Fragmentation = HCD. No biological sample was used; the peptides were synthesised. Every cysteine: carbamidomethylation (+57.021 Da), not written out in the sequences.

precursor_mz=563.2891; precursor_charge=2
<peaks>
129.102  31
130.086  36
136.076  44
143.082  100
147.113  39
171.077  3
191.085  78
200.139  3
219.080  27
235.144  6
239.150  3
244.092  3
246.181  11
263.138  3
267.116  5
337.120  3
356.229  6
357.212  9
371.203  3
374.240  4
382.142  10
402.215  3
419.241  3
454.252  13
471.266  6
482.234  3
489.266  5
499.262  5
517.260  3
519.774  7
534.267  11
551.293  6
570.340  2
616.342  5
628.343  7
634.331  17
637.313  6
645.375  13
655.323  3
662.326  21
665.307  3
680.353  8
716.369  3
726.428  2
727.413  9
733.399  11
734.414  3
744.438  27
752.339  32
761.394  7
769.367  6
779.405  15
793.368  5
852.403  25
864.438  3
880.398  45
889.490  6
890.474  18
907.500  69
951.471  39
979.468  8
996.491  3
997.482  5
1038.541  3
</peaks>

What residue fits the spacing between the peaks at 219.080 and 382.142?
Between the peaks lies a gap of 163.062, matching tyrosine (Y), for which the residue mass is 163.063.

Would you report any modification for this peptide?
No.

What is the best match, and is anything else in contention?
SMYVRDQVK (0.99)

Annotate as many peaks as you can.
y1+ 147.113, y2+ 246.181, y3+ 374.240, y4+ 489.266, y6+ 744.438, y7+ 907.500, y7++ 454.252, y8+ 1038.541, y8++ 519.774, b2+ 219.080, b3+ 382.142, b5+ 637.313, b6+ 752.339, b7+ 880.398, b8+ 979.468, y1-H2O+ 129.102, y1-NH3+ 130.086, y3-H2O+ 356.229, y3-NH3+ 357.212, y5-NH3+ 628.343, y6-H2O+ 726.428, y6-NH3+ 727.413, y7-H2O+ 889.490, y7-NH3+ 890.474, a2+ 191.085, a7+ 852.403, a8+ 951.471, internal YV-CO 235.144, internal DQ 244.092, internal YV 263.138, internal VRD 371.203, internal YVR 419.241, internal VRDQ 499.262, internal YVRD 534.267, imm Y 136.076

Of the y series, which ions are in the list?
y1, y2, y3, y4, y6, y7 and y8.

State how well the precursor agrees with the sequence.
The theoretical value, m/z 563.2897, yields a relative error of -1.0 ppm.